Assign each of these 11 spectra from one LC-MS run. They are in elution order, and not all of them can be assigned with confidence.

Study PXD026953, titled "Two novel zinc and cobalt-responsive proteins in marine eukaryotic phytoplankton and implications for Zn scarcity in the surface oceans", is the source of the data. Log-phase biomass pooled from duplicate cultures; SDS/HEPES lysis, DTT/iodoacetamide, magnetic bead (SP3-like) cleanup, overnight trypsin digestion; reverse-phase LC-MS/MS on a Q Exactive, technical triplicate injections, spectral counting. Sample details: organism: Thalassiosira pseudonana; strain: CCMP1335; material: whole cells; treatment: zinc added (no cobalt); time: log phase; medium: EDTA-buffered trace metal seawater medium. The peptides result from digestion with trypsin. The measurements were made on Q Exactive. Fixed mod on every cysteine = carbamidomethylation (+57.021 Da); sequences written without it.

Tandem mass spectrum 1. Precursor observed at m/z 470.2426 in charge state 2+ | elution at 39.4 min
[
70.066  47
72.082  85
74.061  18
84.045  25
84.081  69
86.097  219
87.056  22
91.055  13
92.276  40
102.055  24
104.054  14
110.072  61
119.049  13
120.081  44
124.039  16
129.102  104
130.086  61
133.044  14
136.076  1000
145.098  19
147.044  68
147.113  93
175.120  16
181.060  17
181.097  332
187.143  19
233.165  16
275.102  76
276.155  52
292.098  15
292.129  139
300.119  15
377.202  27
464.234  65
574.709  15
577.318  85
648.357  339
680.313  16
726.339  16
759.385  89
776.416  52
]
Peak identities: [(147.11, "y1"), (276.16, "y2"), (377.20, "y3"), (464.23, "y4"), (577.32, "y5"), (648.36, "y6"), (776.42, "y7"), (292.13, "b2"), (129.10, "y1-H2O"), (130.09, "y1-NH3"), (759.39, "y7-NH3"), (275.10, "b2-NH3"), (74.06, "immonium T"), (84.05, "immonium E-H2O"), (84.08, "immonium K-NH3"), (86.10, "immonium L/I"), (102.06, "immonium E"), (136.08, "immonium Y")]
Match: YQALSTEK
Conf.: confident, 99%
Formula: C41H66N10O15
Intensity explained: 73%

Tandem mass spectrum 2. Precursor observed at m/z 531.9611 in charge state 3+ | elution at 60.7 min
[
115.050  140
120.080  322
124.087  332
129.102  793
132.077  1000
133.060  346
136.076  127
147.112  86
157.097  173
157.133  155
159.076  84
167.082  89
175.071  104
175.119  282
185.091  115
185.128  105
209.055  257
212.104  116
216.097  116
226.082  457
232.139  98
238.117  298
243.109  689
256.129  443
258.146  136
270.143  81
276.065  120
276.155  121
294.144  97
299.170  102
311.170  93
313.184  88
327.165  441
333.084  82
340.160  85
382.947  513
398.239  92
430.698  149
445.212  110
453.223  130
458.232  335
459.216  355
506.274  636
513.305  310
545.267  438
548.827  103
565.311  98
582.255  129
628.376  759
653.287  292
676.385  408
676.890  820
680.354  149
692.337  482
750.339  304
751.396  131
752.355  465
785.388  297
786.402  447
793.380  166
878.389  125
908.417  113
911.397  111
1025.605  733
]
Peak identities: [(175.12, "y1"), (628.38, "y6"), (1025.61, "y10"), (513.31, "y10++"), (548.83, "y11++"), (676.39, "y14++"), (243.11, "b2"), (340.16, "b3"), (226.08, "b2-NH3"), (238.12, "internal-PSA-H2O"), (256.13, "internal-PSA"), (270.14, "internal-PAT"), (311.17, "internal-AAPA"), (327.17, "internal-PSAA"), (398.24, "internal-PATK")]
Match: NQPSAAPATKPGVSLR
Conf.: probable, 90%
Formula: C68H116N22O22
Intensity explained: 30%
Looks chimeric with: GVNTFSPEGR [z=2] - b2 157.10, y2 232.14, y4 458.23, y5 545.27, y6 692.34, y7 793.38

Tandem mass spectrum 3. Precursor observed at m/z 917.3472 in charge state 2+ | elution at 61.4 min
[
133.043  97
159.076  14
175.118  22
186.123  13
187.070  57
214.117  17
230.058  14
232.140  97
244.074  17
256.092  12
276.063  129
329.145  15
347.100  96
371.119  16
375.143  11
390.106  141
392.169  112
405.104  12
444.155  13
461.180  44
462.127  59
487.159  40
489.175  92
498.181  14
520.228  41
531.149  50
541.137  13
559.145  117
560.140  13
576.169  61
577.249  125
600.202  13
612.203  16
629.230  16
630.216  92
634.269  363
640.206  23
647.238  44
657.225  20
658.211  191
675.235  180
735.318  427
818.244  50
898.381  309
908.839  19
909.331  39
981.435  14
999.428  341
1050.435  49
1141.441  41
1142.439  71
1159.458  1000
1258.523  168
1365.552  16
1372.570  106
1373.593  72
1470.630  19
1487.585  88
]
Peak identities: [(175.12, "y1"), (232.14, "y2"), (392.17, "y3"), (520.23, "y4"), (577.25, "y5"), (634.27, "y6"), (735.32, "y7"), (898.38, "y8"), (999.43, "y9"), (1159.46, "y10"), (1258.52, "y11"), (1372.57, "y12"), (1487.59, "y13"), (187.07, "b2"), (347.10, "b3"), (462.13, "b4"), (576.17, "b5"), (675.24, "b6"), (375.14, "y3-NH3"), (1141.44, "y10-H2O"), (1142.44, "y10-NH3"), (559.15, "b5-NH3"), (657.23, "b6-H2O"), (658.21, "b6-NH3"), (818.24, "b7-NH3"), (159.08, "a2"), (647.24, "a6"), (908.84, "p-NH3++"), (186.12, "internal-NV-CO"), (214.12, "internal-NV"), (276.06, "internal-CD"), (329.15, "internal-DNV"), (390.11, "internal-CDN"), (405.10, "internal-ECD"), (489.18, "internal-CDNV"), (133.04, "immonium C(cam)")]
Match: GECDNVCTYTGGQCGR
Conf.: confident, 99%
Formula: C69H108N24O29S3
Intensity explained: 89%

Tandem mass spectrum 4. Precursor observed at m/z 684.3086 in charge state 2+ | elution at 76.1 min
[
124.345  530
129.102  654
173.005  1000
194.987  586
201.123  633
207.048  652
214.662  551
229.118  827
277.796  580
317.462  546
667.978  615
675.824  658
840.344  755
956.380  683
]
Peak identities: [(840.34, "y8"), (229.12, "b2"), (201.12, "a2")]
Match: IDLADGDGSGYER
Conf.: possible, 60%

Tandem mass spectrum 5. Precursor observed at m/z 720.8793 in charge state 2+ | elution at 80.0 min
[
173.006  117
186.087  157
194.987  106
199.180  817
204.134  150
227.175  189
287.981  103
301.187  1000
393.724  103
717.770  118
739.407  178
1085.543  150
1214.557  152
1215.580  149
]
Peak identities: [(204.13, "y2"), (301.19, "y3"), (739.41, "y7"), (1085.54, "y10"), (227.18, "b2"), (199.18, "a2")]
Match: IIETMNPQNVPGK
Conf.: probable, 90%
Formula: C62H105N17O20S
Intensity explained: 71%

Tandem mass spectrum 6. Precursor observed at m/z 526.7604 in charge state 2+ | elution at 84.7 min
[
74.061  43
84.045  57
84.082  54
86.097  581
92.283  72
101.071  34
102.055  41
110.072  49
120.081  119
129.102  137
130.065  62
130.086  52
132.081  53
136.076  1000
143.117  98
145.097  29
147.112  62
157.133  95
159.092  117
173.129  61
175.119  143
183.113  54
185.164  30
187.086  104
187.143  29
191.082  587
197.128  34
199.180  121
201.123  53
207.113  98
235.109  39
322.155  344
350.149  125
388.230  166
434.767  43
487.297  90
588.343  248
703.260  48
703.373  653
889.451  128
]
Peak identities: [(175.12, "y1"), (388.23, "y4"), (487.30, "y5"), (588.34, "y6"), (703.37, "y7"), (889.45, "y8"), (350.15, "b2"), (322.16, "a2"), (173.13, "internal-TV-CO"), (183.11, "internal-TV-H2O"), (201.12, "internal-TV"), (74.06, "immonium T"), (136.08, "immonium Y"), (159.09, "immonium W")]
Match: YWDTVAAAR
Conf.: confident, 99%
Formula: C48H69N13O14
Intensity explained: 54%

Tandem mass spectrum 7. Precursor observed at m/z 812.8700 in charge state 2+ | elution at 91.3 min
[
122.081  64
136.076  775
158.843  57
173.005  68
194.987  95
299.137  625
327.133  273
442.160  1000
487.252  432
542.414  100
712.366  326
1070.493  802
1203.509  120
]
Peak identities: [(487.25, "y4"), (712.37, "y6"), (1070.49, "y9"), (327.13, "b2"), (442.16, "b3"), (299.14, "a2"), (136.08, "immonium Y")]
Match: YYDLPTCPQPNEK
Conf.: probable, 90%
Formula: C72H105N17O24S
Intensity explained: 89%

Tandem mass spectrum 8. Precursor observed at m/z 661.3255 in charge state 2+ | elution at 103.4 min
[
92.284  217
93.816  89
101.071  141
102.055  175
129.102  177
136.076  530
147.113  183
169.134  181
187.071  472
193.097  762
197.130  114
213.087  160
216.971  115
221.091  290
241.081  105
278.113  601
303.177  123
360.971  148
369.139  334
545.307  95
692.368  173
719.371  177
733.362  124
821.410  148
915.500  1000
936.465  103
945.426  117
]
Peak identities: [(147.11, "y1"), (719.37, "y7"), (915.50, "y9"), (221.09, "b2"), (278.11, "b3"), (129.10, "y1-H2O"), (193.10, "a2"), (169.13, "internal-PV-CO"), (187.07, "internal-GE"), (197.13, "internal-PV"), (102.06, "immonium E"), (136.08, "immonium Y")]
Match: GYGEPVAMEGALK
Conf.: probable, 90%
Formula: C58H92N14O19S
Intensity explained: 68%

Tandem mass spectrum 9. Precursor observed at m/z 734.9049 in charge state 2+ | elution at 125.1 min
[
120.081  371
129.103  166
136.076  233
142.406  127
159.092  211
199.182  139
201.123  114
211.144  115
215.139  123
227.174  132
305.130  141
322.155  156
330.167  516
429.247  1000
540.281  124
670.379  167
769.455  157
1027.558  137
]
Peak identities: [(429.25, "y4"), (670.38, "y6"), (769.46, "y7"), (215.14, "b2"), (330.17, "b3"), (129.10, "y1-H2O"), (540.28, "y5-NH3")]
Match: ITDLEQVLQPGQK
Conf.: probable, 90%
Formula: C64H109N17O22
Intensity explained: 55%

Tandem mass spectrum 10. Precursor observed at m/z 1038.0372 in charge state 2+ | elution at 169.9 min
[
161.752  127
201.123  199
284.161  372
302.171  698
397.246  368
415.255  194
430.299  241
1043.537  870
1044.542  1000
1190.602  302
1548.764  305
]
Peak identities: [(430.30, "y4"), (1043.54, "y10"), (1190.60, "y11"), (201.12, "b2"), (302.17, "b3"), (415.26, "b4"), (284.16, "b3-H2O"), (397.25, "b4-H2O"), (1044.54, "y10 isotope")]
Match: SITIINNEFPTANDDLGLK
Conf.: probable, 90%
Formula: C91H147N23O32
Intensity explained: 91%

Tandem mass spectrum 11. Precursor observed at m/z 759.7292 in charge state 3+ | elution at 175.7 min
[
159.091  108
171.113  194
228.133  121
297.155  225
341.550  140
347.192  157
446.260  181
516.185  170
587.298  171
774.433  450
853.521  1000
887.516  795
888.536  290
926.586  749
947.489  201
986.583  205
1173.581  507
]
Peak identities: [(347.19, "y3"), (446.26, "y4"), (774.43, "y7"), (887.52, "y8"), (986.58, "y9"), (171.11, "b2"), (228.13, "b3"), (297.16, "b4-H2O")]
Match: AVGSSQNVSM(+15.99)VNTVLNTIVAEK
Conf.: probable, 90%
Formula: C95H165N27O35S
Intensity explained: 41%